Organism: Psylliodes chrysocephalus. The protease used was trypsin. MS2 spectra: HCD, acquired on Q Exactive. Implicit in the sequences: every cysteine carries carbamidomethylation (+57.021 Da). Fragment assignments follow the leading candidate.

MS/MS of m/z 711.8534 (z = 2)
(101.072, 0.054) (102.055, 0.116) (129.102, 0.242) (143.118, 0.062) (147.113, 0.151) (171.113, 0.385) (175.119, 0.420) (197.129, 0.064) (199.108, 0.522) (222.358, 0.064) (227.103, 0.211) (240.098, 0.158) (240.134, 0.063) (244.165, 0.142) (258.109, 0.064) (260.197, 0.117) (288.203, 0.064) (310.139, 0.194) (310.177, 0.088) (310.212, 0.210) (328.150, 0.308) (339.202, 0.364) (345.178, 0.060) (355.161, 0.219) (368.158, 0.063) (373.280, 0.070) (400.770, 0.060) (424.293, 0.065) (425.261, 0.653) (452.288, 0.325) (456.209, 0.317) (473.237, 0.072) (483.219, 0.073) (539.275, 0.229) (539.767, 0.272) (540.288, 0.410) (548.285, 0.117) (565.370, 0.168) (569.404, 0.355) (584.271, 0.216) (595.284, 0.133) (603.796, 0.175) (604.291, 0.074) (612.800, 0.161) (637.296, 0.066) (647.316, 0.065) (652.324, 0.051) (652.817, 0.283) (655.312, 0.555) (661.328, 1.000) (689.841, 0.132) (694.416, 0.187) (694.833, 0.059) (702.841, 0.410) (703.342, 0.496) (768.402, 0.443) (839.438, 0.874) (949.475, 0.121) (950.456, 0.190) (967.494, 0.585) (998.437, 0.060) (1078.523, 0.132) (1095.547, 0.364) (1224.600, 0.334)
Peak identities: 175.119 y1 +R, 288.203 y2 +L, 425.261 y3 +H, 540.288 y4 +D, 839.438 y7 +ALD, 967.494 y8 +Q, 1095.547 y9 +Q, 548.285 y9++, 1224.600 y10 +E, 612.800 y10++, 661.328 y11++ +P, 199.108 b2 +TP, 328.150 b3 +E, 456.209 b4 +Q, 584.271 b5 +Q, 655.312 b6 +A, 998.437 b9 +LDD, 949.475 y8-H2O, 1078.523 y9-NH3, 539.275 y9-H2O++, 539.767 y9-NH3++, 603.796 y10-H2O++, 604.291 y10-NH3++, 652.324 y11-H2O++, 652.817 y11-NH3++, 310.139 b3-H2O, 637.296 b6-H2O, 171.113 a2, 702.841 prec-H2O++, 703.342 prec-NH3++, 227.103 internal-PE, 240.098 internal-EQ-H2O, 258.109 internal-EQ, 355.161 internal-PEQ, 483.219 internal-PEQQ, 101.072 Imm-Q, 102.055 Imm-E
Suggested sequence: TPEQQALDDHLR 0.99
Modified residues: none
Precursor error: +1.6 ppm
Matched intensity: 73%
Backbone bonds with an ion: 10 of 11
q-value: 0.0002
Source protein: Glycogenin (PSYICH_LOCUS4187, A0A9P0CGW5)
Residues: 437-448
Organism: Psylliodes chrysocephalus
Observed mass: 1421.692 Da
Order taken from the database: L7-D8